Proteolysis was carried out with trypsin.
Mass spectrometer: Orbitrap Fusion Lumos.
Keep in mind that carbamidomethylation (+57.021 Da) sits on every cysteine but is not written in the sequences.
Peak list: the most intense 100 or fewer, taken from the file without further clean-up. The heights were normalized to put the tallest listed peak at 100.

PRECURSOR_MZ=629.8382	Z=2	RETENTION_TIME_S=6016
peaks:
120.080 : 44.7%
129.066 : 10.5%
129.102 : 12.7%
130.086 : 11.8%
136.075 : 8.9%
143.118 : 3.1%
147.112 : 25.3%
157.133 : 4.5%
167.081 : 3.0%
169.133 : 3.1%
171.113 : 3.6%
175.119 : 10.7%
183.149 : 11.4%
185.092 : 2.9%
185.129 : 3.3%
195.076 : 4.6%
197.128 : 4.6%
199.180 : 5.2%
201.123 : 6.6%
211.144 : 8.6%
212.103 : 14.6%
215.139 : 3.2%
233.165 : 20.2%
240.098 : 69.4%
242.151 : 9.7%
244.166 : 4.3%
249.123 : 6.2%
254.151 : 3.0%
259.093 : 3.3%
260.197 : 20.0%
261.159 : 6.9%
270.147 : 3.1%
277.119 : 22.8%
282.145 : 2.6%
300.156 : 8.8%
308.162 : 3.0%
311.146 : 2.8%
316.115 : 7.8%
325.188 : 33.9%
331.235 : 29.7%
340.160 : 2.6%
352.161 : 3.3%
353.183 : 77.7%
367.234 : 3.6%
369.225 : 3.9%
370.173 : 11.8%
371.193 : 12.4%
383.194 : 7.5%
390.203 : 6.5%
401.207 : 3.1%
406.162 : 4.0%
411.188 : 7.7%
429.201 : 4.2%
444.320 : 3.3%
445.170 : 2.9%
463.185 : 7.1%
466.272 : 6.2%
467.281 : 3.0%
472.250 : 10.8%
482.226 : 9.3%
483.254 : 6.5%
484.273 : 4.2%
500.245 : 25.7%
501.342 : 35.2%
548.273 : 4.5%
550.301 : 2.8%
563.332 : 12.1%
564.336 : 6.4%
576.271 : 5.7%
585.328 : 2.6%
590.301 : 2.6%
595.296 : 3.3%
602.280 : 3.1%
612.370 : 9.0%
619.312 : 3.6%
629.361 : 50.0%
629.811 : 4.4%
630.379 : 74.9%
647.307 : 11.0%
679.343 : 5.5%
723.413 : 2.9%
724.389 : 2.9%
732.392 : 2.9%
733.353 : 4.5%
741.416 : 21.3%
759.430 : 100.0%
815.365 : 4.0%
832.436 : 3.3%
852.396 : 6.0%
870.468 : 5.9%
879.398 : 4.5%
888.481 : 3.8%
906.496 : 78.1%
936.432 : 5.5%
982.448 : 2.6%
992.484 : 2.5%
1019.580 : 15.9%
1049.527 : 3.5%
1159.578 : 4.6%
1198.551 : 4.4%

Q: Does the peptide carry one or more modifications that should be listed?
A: Yes, the following: cyclisation to pyroglutamate on the N-terminus.

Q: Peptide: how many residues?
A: The peptide has 11 residues.

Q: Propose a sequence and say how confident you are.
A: [Gln->pyro-Glu]-QQLFEEGLAIK (very high, 99%)

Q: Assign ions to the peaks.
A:
immonium F	120.080
y1-H2O	129.102
y1-NH3	130.086
GL-CO internal	143.118
y1	147.112
LA-CO internal	157.133
GL internal	171.113
LA internal	185.129
a2	212.103
LF-CO internal	233.165
b2	240.098
QL internal	242.151
FE-CO internal	249.123
EE internal	259.093
y2	260.197
LF internal	261.159
FE internal	277.119
EGL-H2O internal	282.145
EGL internal	300.156
EEG internal	316.115
a3	325.188
y3	331.235
b3	353.183
EGLA internal	371.193
LFE internal	390.203
FEE internal	406.162
EEGL internal	429.201
y4	444.320
FEEG internal	463.185
b4	500.245
y5	501.342
y6-H2O	612.370
y7-H2O	741.416
y7	759.430
b7	815.365
y8-H2O	888.481
y8	906.496
b9-NH3	982.448
y9	1019.580

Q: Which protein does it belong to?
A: Cilia- and flagella-associated protein 45 (g.23216, A0A1B6F740, Cuerna arida), residues 215 to 225.